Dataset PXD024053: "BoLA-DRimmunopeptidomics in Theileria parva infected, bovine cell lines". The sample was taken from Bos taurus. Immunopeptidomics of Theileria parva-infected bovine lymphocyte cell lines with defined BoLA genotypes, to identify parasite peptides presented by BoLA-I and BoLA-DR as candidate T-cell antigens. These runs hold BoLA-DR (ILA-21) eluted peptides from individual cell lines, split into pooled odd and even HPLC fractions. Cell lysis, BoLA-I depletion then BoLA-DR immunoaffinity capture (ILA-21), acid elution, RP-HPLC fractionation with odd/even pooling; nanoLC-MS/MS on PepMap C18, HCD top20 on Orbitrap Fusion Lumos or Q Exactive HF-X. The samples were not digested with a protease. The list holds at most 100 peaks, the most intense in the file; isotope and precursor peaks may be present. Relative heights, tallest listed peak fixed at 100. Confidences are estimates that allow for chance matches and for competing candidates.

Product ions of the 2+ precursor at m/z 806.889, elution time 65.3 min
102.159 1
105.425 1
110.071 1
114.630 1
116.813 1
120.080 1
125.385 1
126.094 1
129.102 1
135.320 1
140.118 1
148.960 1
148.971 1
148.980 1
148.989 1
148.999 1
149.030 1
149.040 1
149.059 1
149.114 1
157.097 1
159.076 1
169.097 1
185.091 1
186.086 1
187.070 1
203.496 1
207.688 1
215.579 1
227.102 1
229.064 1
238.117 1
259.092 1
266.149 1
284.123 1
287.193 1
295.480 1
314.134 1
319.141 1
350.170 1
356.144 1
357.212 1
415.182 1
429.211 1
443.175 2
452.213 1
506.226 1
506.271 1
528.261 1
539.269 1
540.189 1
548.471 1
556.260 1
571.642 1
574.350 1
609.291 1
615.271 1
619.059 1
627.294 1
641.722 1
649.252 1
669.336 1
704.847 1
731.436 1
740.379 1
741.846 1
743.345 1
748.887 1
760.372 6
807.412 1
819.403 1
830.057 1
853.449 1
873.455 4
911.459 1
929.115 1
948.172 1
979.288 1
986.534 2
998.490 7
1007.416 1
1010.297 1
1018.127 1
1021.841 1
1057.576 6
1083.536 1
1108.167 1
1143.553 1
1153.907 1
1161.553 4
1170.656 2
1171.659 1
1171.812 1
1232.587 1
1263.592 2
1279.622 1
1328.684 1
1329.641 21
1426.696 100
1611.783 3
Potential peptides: {"DAPPAYSELYRPSF": 0.99}
Formula: C75H105N17O23
Calculated monoisotopic mass: 1611.7569 Da
Share of listed intensity explained: 70%
Backbone bonds with an ion: 9 of 13
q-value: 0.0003
From protein: DAZ-associated protein 2 (DAZAP2, Q3T0K9)
Location: 37-50
Observed mass: 1611.763 Da
Fragment annotation: {"120.080": "imm(F)", "159.076": "a2", "169.097": "int AP", "187.070": "b2", "266.149": "int APP", "284.123": "b3", "350.170": "y3", "429.211": "int PPAY", "452.213": "b5", "506.271": "y4", "615.271": "b6", "669.336": "y5", "704.847": "y12-H2O^2", "911.459": "y7", "998.490": "y8", "1161.553": "y9", "1232.587": "y10", "1263.592": "b11", "1329.641": "y11", "1426.696": "y12"}
Likely co-fragmented peptide: SPEEIALLPRTSWN, charge 2, m/z 806.92; its peaks: b2 185.091, b3 314.134, y2 319.141, b4 443.175, b5 556.260, b6 627.294, b7 740.379, y6 760.372, y7 873.455, y8 986.534, y9 1057.576, y10 1170.656